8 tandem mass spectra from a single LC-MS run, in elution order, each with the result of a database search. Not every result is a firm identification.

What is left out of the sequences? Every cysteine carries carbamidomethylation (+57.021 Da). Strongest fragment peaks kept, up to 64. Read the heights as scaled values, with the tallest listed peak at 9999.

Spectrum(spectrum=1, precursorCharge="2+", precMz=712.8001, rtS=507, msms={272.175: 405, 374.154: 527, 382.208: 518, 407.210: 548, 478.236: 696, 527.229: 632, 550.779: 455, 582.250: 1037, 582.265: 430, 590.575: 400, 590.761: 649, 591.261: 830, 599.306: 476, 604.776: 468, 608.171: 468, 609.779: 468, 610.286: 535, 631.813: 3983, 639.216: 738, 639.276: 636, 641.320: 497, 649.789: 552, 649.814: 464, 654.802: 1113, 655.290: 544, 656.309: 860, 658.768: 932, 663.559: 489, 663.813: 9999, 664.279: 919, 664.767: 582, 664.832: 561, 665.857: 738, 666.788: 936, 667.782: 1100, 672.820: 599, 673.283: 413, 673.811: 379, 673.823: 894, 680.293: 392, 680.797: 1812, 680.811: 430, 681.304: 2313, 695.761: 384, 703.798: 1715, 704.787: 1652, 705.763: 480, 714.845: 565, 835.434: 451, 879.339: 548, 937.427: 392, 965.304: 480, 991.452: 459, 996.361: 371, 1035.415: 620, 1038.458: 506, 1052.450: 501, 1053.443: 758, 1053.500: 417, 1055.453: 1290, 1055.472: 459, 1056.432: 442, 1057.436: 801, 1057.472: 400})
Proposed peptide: M(ox)PQPSSGRES(ph)PR
How sure: likely, 80%
Could also be: M(ox)PQPSS(ph)GRESPR (long shot, 5%)
Protein: NADH dehydrogenase [ubiquinone] flavoprotein 3, mitochondrial (NDUFV3, P56181)
Position in protein: 96-107
Peak identities for the first candidate: 272.175 is y2 | 582.250 is y10-NH3 2+ | 590.761 is y10 2+ | 591.261 is y10 2+ isotope | 639.276 is y11 2+ | 663.813 is precursor-H3PO4 2+ | 703.798 is precursor-H2O 2+ | 1035.415 is y9-NH3 | 1052.450 is y9 | 1055.453 is b10-H3PO4

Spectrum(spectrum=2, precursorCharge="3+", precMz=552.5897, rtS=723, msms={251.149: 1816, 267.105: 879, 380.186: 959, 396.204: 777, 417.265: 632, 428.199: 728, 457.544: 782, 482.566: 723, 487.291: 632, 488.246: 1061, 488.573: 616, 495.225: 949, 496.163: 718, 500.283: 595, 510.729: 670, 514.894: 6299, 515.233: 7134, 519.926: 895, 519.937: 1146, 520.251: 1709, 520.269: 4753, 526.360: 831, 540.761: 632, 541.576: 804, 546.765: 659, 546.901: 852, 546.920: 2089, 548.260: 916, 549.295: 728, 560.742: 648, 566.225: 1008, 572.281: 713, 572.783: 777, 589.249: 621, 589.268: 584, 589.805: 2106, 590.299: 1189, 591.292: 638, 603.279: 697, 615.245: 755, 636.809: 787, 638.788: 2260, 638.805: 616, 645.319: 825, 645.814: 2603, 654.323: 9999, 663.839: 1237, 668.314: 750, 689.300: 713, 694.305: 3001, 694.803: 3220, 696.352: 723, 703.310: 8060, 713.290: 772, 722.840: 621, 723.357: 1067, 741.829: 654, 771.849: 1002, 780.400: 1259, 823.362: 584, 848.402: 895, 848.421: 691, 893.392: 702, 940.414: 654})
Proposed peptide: LHEVGHERDS(ph)LQR
How sure: very likely, 90%
PTMs: phosphorylation on S10
Bonds covered: 5 of 12
Protein: Liprin-alpha-1 (PPFIA1, Q13136)
Position in protein: 68-80
Peak identities: 251.149 is b2 | 380.186 is b3 | 514.894 is y12 3+ | 515.233 is y12 3+ isotope | 519.937 is precursor-H3PO4 3+ | 546.920 is precursor-NH3 3+ | 560.742 is y8 2+ | 566.225 is y4-NH3 | 589.268 is y9 2+ | 589.805 is y10-H3PO4 2+ | 638.788 is y10 2+ | 654.323 is y11-H3PO4 2+ | 694.305 is y11-H2O 2+ | 694.803 is y11-NH3 2+ | 703.310 is y11 2+ | 722.840 is y12-H3PO4 2+ | 771.849 is y12 2+

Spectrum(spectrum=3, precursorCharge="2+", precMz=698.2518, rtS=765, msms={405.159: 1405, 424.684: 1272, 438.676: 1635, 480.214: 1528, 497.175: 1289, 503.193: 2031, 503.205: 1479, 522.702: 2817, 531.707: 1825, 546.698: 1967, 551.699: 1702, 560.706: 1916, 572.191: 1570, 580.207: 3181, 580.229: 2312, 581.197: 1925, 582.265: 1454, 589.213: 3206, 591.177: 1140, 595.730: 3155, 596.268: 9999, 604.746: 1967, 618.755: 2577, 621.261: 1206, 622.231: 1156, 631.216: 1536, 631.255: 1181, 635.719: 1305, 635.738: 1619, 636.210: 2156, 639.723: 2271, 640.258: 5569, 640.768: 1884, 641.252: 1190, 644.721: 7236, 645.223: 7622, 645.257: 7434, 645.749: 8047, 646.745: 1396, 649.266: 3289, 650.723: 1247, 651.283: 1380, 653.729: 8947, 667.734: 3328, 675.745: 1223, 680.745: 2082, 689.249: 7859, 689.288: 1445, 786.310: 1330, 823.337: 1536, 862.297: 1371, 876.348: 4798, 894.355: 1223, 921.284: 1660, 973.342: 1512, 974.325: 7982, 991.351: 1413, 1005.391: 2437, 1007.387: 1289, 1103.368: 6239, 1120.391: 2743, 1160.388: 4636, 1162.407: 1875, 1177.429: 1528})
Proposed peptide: QASVHDS(ph)GEEGEA
How sure: likely, 65%
Could also be: QAS(ph)VHDSGEEGEA (long shot, 25%)
Protein: Protein phosphatase Slingshot homolog 3 (SSH3, Q8TE77)
Position in protein: 647-659
Peak identities for the first candidate: 405.159 is y4 | 551.699 is b10-H2O 2+ | 560.706 is b10 2+ | 580.207 is b11-H2O 2+ | 589.213 is b11 2+ | 604.746 is b12-H3PO4 2+ | 621.261 is b6-NH3 | 644.721 is b12-H2O 2+ | 645.223 is b12-NH3 2+ | 649.266 is precursor-H3PO4 2+ | 653.729 is b12 2+ | 689.249 is precursor-H2O 2+ | 862.297 is b8 | 973.342 is b9-H2O | 974.325 is b9-NH3 | 991.351 is b9 | 1103.368 is b10-NH3 | 1120.391 is b10 | 1160.388 is b11-NH3 | 1177.429 is b11

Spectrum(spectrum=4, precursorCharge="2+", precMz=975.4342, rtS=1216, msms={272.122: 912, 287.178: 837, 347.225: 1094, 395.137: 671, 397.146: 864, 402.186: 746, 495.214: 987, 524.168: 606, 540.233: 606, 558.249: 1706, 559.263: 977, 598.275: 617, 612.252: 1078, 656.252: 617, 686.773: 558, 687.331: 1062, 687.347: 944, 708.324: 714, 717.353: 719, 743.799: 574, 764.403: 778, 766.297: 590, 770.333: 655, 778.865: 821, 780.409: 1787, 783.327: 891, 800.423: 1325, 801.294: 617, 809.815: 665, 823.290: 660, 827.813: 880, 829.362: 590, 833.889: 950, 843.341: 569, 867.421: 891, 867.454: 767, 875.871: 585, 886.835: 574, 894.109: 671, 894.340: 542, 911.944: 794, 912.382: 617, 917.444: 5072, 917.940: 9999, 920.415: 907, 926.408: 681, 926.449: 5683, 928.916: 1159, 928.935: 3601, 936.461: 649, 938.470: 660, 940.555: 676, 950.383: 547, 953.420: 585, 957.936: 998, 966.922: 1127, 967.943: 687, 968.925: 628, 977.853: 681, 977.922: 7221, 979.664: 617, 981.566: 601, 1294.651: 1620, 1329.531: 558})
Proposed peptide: unknown

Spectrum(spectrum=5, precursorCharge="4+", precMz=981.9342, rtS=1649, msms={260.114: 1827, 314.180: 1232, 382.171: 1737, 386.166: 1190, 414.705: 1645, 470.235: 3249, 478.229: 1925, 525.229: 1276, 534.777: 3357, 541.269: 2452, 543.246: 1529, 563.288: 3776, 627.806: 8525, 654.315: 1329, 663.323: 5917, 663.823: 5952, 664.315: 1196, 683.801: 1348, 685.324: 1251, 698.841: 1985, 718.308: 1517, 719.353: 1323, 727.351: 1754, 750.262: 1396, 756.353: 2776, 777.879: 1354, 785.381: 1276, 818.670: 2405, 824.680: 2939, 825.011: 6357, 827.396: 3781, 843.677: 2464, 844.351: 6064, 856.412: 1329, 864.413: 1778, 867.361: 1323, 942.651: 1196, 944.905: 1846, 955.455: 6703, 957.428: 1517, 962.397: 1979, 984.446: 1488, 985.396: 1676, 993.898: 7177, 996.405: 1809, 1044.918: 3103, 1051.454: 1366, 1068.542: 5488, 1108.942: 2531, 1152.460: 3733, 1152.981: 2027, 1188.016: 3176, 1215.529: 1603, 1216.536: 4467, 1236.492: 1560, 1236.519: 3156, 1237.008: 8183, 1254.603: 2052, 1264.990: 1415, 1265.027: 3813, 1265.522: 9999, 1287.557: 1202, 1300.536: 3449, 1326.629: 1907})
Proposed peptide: AAAGAQASQAQLGEAAGPASETPAGTESPHSSAS(ph)PCQEHK
How sure: toss-up, 50%
Could also be: AAAGAQASQAQLGEAAGPASETPAGTES(ph)PHSSASPCQEHK (long shot, 25%); AAAGAQASQAQLGEAAGPASETPAGTESPHSS(ph)ASPCQEHK (long shot, 5%)
Peak identities for the first candidate: 470.235 is b6 | 541.269 is b7 | 756.353 is b9 | 824.680 is y23 3+ | 825.011 is y23 3+ isotope | 827.396 is b10 | 843.677 is y24 3+ | 867.361 is y25 3+ | 944.905 is y18-H3PO4 2+ | 955.455 is b11 | 957.428 is precursor-H3PO4 4+ | 985.396 is y18-NH3 2+ | 993.898 is y18 2+ | 1068.542 is b12 | 1108.942 is y20 2+ | 1152.460 is y21 2+ | 1236.519 is y23 2+ | 1254.603 is b14 | 1265.027 is y24 2+ | 1265.522 is y24 2+ isotope | 1300.536 is y25 2+

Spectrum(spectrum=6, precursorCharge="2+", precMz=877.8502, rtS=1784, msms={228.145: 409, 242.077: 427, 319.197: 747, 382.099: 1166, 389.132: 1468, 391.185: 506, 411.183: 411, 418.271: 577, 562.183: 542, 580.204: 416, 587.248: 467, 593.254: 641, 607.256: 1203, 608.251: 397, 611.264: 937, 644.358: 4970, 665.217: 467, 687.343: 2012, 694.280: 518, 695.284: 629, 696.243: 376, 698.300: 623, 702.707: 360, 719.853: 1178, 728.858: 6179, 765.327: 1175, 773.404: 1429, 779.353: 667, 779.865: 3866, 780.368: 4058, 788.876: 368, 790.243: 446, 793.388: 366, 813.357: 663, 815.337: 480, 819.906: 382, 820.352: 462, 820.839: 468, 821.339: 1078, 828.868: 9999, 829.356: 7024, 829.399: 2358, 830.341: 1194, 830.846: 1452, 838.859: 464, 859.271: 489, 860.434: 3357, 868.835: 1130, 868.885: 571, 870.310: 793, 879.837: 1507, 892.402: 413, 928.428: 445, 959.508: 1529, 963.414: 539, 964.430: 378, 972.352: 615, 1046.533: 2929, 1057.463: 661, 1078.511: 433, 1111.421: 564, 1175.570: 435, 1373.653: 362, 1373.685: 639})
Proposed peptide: RAS(ph)S(ph)DLSIASSEEDK
How sure: near certain, 98%
PTMs: phosphorylation on S3 and phosphorylation on S4
Bonds covered: 7 of 14
Protein: STE20-like serine/threonine-protein kinase (SLK, Q9H2G2)
Position in protein: 338-352
Peak identities: 228.145 is b2 | 391.185 is y3 | 607.256 is y5 | 694.280 is y6 | 698.300 is b13-H3PO4 2+ | 765.327 is y7 | 790.243 is b6 | 828.868 is precursor-H3PO4 2+ | 859.271 is b7-H2O | 868.835 is precursor-H2O 2+ | 892.402 is b8-H3PO4 | 963.414 is b9-H3PO4 | 972.352 is b8-H2O | 1078.511 is y10

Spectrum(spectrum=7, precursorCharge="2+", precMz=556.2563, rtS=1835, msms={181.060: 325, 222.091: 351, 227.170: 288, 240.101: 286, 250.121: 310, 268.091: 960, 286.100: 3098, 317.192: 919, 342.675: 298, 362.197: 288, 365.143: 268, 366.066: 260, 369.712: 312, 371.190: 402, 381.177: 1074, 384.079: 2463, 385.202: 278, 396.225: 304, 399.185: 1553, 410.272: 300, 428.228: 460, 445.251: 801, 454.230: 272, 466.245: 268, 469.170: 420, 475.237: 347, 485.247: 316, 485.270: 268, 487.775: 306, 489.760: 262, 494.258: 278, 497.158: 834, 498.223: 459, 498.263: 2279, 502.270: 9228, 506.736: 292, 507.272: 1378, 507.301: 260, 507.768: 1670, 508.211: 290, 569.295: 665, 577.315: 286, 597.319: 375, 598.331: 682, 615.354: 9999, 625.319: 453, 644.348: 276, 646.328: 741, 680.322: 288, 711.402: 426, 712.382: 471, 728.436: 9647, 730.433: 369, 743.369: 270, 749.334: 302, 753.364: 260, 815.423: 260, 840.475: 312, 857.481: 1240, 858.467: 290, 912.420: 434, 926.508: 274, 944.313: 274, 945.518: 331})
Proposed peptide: S(ph)SELLGQAAR
How sure: likely, 65%
Could also be: SS(ph)ELLGQAAR (long shot, 30%)
Protein: BLOC-1-related complex subunit 7 (BORCS7, Q96B45)
Position in protein: 45-54
Peak identities for the first candidate: 286.100 is b3-H3PO4 | 317.192 is y3 | 366.066 is b3-H2O | 384.079 is b3 | 399.185 is b4-H3PO4 | 428.228 is y4-NH3 | 445.251 is y4 | 469.170 is a4 | 485.247 is y5-NH3 | 497.158 is b4 | 502.270 is y5 | 507.272 is precursor-H3PO4 2+ | 507.768 is precursor-H3PO4 2+ isotope | 569.295 is b6-H3PO4 | 598.331 is y6-NH3 | 615.354 is y6 | 711.402 is y7-NH3 | 728.436 is y7 | 857.481 is y8 | 926.508 is y9-H2O

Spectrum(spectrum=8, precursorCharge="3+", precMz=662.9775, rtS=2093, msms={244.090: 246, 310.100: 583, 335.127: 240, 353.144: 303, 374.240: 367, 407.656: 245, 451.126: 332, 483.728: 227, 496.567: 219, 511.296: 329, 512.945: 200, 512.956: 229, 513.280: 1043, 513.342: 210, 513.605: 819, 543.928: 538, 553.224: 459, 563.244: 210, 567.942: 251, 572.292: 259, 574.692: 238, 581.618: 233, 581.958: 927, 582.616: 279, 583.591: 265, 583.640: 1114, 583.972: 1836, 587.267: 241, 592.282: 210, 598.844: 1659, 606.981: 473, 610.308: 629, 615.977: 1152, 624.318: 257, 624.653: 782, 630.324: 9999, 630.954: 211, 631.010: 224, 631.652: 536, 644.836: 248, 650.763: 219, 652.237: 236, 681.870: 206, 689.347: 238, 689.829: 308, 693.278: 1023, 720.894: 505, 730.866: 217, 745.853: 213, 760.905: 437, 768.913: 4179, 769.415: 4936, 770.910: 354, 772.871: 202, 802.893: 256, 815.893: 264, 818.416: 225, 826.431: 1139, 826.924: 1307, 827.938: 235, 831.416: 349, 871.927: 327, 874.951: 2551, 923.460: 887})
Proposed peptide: AS(ph)PDPQDVRPSVFHNIK
How sure: very likely, 90%
PTMs: phosphorylation on S2
Bonds covered: 6 of 16
Protein: Solute carrier organic anion transporter family member 2B1 (SLCO2B1, O94956)
Position in protein: 33-49
Peak identities: 244.090 is internal QD | 353.144 is b4-H3PO4 | 374.240 is y3 | 451.126 is b4 | 511.296 is y4 | 553.224 is internal PDPQD | 563.244 is b10-H2O 2+ | 583.640 is y15 3+ | 583.972 is y15 3+ isotope | 598.844 is y10 2+ | 630.324 is precursor-H3PO4 3+ | 689.829 is b13-H3PO4 2+ | 693.278 is b7-H3PO4 | 768.913 is y13 2+ | 769.415 is y13 2+ isotope | 826.431 is y14 2+ | 871.927 is b16-H3PO4 2+ | 874.951 is y15 2+

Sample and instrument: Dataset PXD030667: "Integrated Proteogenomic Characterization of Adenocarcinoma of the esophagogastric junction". Species: Homo sapiens. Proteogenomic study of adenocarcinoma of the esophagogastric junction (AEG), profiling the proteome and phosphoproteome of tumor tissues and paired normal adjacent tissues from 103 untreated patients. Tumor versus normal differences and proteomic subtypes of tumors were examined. Digested with trypsin. The measurements were made on autoflex.